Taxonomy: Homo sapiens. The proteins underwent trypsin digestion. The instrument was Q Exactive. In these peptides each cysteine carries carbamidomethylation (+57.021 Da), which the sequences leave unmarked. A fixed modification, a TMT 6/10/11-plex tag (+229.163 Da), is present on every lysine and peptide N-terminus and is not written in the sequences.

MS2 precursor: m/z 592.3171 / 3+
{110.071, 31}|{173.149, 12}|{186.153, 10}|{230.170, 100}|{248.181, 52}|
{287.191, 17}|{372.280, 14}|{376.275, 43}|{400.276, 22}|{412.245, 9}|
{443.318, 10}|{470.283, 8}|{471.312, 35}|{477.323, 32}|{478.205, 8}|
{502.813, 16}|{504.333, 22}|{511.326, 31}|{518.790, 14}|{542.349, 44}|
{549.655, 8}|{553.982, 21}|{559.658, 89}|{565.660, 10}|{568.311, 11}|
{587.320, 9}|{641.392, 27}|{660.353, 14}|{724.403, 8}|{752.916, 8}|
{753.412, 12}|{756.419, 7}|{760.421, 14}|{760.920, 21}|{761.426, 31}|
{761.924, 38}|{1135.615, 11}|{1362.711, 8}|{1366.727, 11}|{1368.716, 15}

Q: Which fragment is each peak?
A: 376.275 = y1 +K, 504.333 = y2 +Q, 641.392 = y3 +H, 756.419 = y4 +D, 287.191 = b1 +G, 400.276 = b2 +L, 471.312 = b3 +A, 542.349 = b4 +A, 1135.615 = y8-H3PO4, 568.311 = y8-H3PO4^2, 518.790 = b9-H3PO4^2, 587.320 = b10-H3PO4^2, 372.280 = a2, 443.318 = a3, 559.658 = prec-H3PO4^3, 110.071 = Imm-H, 230.170 = whole tag

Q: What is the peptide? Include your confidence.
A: GLAAPGS(ph)RDHQK
Posterior probability: 99%